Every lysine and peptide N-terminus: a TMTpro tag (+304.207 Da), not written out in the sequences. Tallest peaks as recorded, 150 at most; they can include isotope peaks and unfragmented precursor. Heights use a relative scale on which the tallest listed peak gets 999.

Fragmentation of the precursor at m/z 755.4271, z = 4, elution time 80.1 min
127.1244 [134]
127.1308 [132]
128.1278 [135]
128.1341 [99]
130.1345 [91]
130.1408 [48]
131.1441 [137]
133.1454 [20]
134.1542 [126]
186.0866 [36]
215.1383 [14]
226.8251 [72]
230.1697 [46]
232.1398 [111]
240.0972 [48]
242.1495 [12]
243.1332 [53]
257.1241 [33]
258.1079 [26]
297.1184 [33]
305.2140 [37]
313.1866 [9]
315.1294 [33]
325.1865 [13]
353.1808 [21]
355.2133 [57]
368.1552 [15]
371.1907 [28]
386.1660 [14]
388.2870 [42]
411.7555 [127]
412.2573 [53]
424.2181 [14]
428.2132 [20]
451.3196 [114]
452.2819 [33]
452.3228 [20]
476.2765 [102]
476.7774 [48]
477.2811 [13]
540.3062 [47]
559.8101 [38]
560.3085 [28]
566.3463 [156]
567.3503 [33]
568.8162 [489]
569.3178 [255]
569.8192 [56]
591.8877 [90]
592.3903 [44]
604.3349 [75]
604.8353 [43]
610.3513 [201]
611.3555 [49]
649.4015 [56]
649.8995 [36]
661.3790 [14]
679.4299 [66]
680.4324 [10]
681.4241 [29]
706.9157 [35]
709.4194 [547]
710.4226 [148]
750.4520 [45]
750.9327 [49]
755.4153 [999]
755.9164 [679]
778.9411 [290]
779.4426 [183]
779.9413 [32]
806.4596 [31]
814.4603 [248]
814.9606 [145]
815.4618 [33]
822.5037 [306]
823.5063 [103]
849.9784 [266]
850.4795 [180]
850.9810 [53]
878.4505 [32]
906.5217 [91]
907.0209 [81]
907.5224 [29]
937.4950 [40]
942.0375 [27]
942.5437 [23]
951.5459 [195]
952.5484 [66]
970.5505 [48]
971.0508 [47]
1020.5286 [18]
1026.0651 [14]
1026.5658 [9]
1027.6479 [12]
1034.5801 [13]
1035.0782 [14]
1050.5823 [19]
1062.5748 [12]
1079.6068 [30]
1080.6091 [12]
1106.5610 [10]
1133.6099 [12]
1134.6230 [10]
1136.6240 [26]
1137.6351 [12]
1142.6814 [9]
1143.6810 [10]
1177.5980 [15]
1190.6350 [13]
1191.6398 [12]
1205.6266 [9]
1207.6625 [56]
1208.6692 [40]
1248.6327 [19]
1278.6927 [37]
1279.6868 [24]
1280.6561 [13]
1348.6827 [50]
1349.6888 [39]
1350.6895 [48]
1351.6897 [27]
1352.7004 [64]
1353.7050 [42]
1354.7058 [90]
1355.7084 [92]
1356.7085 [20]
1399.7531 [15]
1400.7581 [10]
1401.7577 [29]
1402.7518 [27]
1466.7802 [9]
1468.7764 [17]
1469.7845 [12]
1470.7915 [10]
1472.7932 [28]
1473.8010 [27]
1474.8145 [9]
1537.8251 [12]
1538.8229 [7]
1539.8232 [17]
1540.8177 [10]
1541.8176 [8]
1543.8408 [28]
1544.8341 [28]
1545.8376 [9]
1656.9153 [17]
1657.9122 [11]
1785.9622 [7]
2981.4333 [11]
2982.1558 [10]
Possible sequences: {"FSAVLEQGAIAAGSDDKAIDK": "confident"}
Mass error: -2.1 ppm | Explained intensity: 55% | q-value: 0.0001 | Measured neutral mass: 3017.679 Da | Stretches of unproven order: S2-A3, G13-S14, K17-A18
Peak labels: {"127.1244": "tag reporter", "127.1308": "tag reporter", "128.1278": "tag reporter", "128.1341": "tag reporter", "130.1345": "tag reporter", "130.1408": "tag reporter", "131.1441": "tag reporter", "133.1454": "tag reporter", "134.1542": "tag reporter", "186.0866": "internal-QG", "215.1383": "internal-LE-28", "240.0972": "internal-EQ-18", "242.1495": "internal-GAI", "243.1332": "internal-LE", "257.1241": "internal-QGA", "258.1079": "internal-EQ", "297.1184": "internal-EQG-18", "305.2140": "tag ion", "313.1866": "internal-GAIA", "315.1294": "internal-EQG", "353.1808": "internal-LEQ-18", "371.1907": "internal-LEQ", "386.1660": "internal-EQGA", "428.2132": "internal-LEQG", "451.3196": "y1", "452.2819": "b1", "452.3228": "y1 isotope", "566.3463": "y2", "567.3503": "y2 isotope", "591.8877": "y5^2", "592.3903": "y5^2 isotope", "610.3513": "b3", "611.3555": "b3 isotope", "649.4015": "y6^2", "649.8995": "y6^2 isotope", "679.4299": "y3", "680.4324": "y3 isotope", "681.4241": "a4", "706.9157": "y7^2", "709.4194": "b4", "710.4226": "b4 isotope", "778.9411": "y9^2", "779.4426": "y9^2 isotope", "779.9413": "y9^2 2nd isotope", "814.4603": "y10^2", "814.9606": "y10^2 isotope", "815.4618": "y10^2 2nd isotope", "822.5037": "b5", "823.5063": "b5 isotope", "849.9784": "y11^2", "850.4795": "y11^2 isotope", "850.9810": "y11^2 2nd isotope", "906.5217": "y12^2", "907.0209": "y12^2 isotope", "907.5224": "y12^2 2nd isotope", "942.0375": "y13^2", "942.5437": "y13^2 isotope", "951.5459": "b6", "952.5484": "b6 isotope", "970.5505": "y14^2", "971.0508": "y14^2 isotope", "1026.0651": "y15-17^2", "1026.5658": "y15-17^2 isotope", "1034.5801": "y15^2", "1035.0782": "y15^2 isotope", "1062.5748": "b7-17", "1079.6068": "b7", "1080.6091": "b7 isotope", "1136.6240": "b8", "1137.6351": "b8 isotope", "1190.6350": "b9-17", "1191.6398": "b9-17 isotope", "1207.6625": "b9", "1208.6692": "b9 isotope"}
Likely also present: SETLAMIIDGR/2 at m/z 755.42, with y2 232.1398, b5 806.4596, b6 937.4950, b7 1050.5823, b9 1278.6927

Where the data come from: The digestion used trypsin. MS/MS acquired on Orbitrap Fusion Lumos.